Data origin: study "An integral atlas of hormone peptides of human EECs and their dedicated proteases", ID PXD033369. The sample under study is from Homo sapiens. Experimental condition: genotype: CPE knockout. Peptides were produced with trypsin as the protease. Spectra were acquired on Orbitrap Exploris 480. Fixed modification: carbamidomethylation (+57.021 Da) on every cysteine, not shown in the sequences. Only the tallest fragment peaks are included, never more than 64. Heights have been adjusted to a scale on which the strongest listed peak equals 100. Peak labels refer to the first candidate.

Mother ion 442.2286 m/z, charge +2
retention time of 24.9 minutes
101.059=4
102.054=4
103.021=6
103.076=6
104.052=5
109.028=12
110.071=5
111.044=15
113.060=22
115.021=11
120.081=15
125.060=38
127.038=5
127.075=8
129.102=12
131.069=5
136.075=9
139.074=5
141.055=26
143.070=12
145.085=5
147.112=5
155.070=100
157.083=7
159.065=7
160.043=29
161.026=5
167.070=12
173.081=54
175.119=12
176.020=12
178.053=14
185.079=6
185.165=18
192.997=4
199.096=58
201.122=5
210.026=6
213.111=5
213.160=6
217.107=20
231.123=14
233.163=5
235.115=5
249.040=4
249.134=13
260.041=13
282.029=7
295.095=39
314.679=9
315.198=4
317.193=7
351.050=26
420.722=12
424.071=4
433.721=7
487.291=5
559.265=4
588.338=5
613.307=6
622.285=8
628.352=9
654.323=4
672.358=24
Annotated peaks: nothing assigned
Assignment: no confident match